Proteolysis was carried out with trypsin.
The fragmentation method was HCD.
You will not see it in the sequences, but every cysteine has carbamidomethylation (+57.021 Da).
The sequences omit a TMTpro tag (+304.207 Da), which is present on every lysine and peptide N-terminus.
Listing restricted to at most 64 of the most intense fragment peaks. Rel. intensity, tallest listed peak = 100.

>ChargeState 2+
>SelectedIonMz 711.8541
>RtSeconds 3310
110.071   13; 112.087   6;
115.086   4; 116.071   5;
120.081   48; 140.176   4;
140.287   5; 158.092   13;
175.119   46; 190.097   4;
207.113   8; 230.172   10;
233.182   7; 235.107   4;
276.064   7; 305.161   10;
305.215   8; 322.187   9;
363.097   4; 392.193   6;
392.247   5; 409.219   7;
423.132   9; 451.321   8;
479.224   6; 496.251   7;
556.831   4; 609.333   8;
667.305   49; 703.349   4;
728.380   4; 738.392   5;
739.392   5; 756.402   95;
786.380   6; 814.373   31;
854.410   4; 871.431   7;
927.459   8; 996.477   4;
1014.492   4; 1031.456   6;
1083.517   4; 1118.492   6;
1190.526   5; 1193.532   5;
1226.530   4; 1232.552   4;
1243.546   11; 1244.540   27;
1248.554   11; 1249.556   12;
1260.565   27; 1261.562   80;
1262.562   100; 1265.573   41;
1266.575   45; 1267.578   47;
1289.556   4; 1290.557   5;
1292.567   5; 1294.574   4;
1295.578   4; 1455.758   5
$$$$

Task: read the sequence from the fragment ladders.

With m/z 711.8541 and charge 2+, the precursor has a neutral mass of 1421.694 Da.

Here is the y series, read from the C-terminus and starting from water plus a proton (19.018):
y1 175.119: +156.101 = R
y2 322.187: +147.068 = F
y3 409.219: +87.032 = S
y4 496.251: +87.032 = S
y5 609.333: +113.082 = L/I
y6 756.402: +147.069 = F
y7 871.431: +115.029 = D
y8 1031.456: +160.025 = C(+57.02)
Final y -> MH+: 391.24 = S with the terminal +304.21

b series read N-terminus first; origin at a proton (1.007):
b1 392.247: +391.240 = S with the terminal +304.21
b3 667.305: +275.058 = a gap that may be C(+57.02) + D (this step gives no order)
b4 814.373: +147.068 = F
b5 927.459: +113.086 = L/I
b6 1014.492: +87.033 = S
From the last b ion up to MH+ less water: 390.20 = unidentified residues

Match = SCDFLSSFR, mass (calc.) = 1421.693 Da. These steps cannot tell L from I.

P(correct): 0.99
Fragment annotation: 112.087 (immonium R-NH3) | 120.081 (immonium F) | 158.092 (y1-NH3) | 175.119 (y1) | 207.113 (internal SF-CO) | 235.107 (internal SF) | 276.064 (internal CD) | 305.161 (y2-NH3) | 305.215 (cleaved tag) | 322.187 (y2) | 392.193 (y3-NH3) | 392.247 (b1) | 409.219 (y3) | 423.132 (internal CDF) | 479.224 (y4-NH3) | 496.251 (y4) | 609.333 (y5) | 667.305 (b3) | 703.349 (parent-NH3^2) | 738.392 (y6-H2O) | 756.402 (y6) | 786.380 (a4) | 814.373 (b4) | 854.410 (y7-NH3) | 871.431 (y7) | 927.459 (b5) | 996.477 (b6-H2O) | 1014.492 (b6) | 1031.456 (y8) | 1083.517 (b7-H2O)